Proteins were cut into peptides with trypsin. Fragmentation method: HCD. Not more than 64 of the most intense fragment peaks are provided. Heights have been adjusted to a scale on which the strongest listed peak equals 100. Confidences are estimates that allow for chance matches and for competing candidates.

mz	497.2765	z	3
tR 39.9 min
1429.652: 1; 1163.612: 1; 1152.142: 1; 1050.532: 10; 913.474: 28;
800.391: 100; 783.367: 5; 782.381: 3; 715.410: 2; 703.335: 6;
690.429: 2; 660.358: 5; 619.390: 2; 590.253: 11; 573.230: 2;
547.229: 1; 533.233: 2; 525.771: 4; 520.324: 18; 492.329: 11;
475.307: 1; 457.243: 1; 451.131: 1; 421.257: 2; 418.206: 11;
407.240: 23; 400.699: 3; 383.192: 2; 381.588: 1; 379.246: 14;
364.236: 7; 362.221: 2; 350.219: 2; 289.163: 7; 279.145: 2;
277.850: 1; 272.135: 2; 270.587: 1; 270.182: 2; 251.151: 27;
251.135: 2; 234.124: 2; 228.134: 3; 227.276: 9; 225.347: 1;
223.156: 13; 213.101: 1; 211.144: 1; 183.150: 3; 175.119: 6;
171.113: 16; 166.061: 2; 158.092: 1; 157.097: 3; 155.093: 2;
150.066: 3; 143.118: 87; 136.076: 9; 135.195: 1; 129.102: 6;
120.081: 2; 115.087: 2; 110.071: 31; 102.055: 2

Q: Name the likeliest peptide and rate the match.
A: AVGVLHLPLGDENR
P(correct): 0.99
Other contenders: none

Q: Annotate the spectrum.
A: 800.39 -> y7, 143.12 -> a2, 110.07 -> H immonium, 913.47 -> y8, 251.15 -> LH internal, 407.24 -> GVLH internal, 171.11 -> b2, 223.16 -> LH-CO internal, 418.21 -> y3, 590.25 -> y5, 1050.53 -> y9, 289.16 -> y2, 364.24 -> LHL internal, 703.34 -> y6, 129.10 -> VG-CO internal, 175.12 -> y1, 660.36 -> y12(2+), 783.37 -> y7-NH3, 525.77 -> y9(2+), 183.15 -> LP-CO internal, 228.13 -> b3, 157.10 -> VG internal, 782.38 -> y7-H2O, 400.70 -> y7(2+), 350.22 -> VLH internal, 272.14 -> y2-NH3, 533.23 -> y4, 573.23 -> y5-NH3, 383.19 -> PLGD internal, 270.18 -> GVL internal, 102.06 -> E immonium, 690.43 -> b7, 457.24 -> y8(2+), 211.14 -> LP internal, 158.09 -> y1-NH3, 1163.61 -> y10

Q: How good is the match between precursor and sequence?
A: Calculated m/z: 497.2756; error: +1.9 ppm.

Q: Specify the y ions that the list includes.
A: y1, y2, y3, y4, y5, y6, y7, y8, y9, y10 and y12.

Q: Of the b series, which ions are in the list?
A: b2, b3 and b7.